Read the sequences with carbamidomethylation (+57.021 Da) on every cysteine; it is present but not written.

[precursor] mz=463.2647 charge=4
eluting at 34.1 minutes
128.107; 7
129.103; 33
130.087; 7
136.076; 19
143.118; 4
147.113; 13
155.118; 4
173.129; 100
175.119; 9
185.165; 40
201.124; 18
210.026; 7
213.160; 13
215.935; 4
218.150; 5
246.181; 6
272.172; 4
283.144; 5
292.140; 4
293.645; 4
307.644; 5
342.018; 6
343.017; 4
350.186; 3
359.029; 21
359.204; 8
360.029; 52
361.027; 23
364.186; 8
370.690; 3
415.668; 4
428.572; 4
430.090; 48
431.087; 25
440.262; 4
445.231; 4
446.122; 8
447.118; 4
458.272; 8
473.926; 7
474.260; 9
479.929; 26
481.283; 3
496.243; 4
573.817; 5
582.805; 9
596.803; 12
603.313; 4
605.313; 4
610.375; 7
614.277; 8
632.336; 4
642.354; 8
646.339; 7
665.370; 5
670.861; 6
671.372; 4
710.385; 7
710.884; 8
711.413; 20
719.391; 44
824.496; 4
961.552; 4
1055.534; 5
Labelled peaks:
y1-H2O: 129.103
y1-NH3: 130.087
y1: 147.113
a2: 173.129
b2: 201.124
y2: 246.181
internal-PGH: 292.140
y12(3+): 428.572
y4: 440.262
y14(3+): 479.929
y9(2+): 481.283
y11(2+): 573.817
internal-PGHGQH: 614.277
y12(2+): 642.354
y13(2+): 670.861
y14-H2O(2+): 710.385
y14-NH3(2+): 710.884
y7: 711.413
y14(2+): 719.391
y8: 824.496
y9: 961.552
Rank 1: TVIVPGHGQHLTGLGHVK
Certainty: 99%
Modifications: none
Formula: C83H136N26O22
Theoretical neutral mass: 1849.0323 Da
Error: -1.4 ppm
Intensity explained: 43%
Bonds covered: 11 of 17
Organism: Ectocarpus siliculosus
Observed mass: 1849.030 Da

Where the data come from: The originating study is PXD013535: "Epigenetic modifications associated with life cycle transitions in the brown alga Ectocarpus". The sample comes from Ectocarpus siliculosus. Sample details: strain: Ec32; material: histones from isolated nuclei; extract: acid-extracted histones, SDS-PAGE gel band, protease digest. Proteolytic enzyme: trypsin. Spectra were recorded on Q Exactive HF-X using HCD fragmentation.